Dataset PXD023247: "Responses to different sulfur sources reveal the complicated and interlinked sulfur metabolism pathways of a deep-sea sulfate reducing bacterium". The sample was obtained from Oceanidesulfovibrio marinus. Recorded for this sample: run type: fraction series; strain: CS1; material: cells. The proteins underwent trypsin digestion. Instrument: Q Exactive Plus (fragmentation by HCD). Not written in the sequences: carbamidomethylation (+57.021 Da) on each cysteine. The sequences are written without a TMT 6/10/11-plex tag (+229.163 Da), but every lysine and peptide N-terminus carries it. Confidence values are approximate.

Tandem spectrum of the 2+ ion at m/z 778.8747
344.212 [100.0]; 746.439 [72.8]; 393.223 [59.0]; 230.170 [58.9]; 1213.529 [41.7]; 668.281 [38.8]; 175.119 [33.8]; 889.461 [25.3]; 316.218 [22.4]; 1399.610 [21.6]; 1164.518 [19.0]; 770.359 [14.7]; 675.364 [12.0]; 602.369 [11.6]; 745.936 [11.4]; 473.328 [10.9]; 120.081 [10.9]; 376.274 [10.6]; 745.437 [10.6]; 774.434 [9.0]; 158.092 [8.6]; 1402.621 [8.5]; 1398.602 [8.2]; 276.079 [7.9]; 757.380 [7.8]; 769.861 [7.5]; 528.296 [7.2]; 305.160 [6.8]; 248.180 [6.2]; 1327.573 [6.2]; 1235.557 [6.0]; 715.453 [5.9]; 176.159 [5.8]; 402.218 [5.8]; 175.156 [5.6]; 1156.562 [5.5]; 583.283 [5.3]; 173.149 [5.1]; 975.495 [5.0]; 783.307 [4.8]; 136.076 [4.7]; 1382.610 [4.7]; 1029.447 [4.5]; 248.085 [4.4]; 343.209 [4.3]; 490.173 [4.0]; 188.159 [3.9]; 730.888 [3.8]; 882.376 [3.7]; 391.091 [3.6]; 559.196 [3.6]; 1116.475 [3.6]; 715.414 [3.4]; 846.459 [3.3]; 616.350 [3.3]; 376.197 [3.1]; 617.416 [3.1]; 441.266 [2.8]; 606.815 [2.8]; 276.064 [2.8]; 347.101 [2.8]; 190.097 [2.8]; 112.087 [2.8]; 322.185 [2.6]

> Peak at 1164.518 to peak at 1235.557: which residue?
The peaks are 71.039 apart, matching alanine (A) with residue mass 71.037.

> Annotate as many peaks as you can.
112.087 R-17 immonium, 120.081 F immonium, 158.092 y1-17, 175.119 y1, 230.170 cleaved tag, 276.064 internal-DC, 305.160 y2-17, 316.218 a1, 322.185 y2, 344.212 b1, 347.101 internal-CDA, 376.197 y3-17, 391.091 internal-DCD, 393.223 y3, 441.266 b2, 528.296 b3, 668.281 y5, 675.364 b4, 746.439 a5, 769.861 parent-18(2+), 770.359 parent-17(2+), 774.434 b5, 783.307 y6, 882.376 y7, 889.461 b6, 1029.447 y8, 1116.475 y9, 1164.518 b8, 1213.529 y10, 1235.557 b9

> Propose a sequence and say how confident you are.
1) NPSFVDCDAFR (confident, 99%)

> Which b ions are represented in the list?
b1, b2, b3, b4, b5, b6, b8 and b9.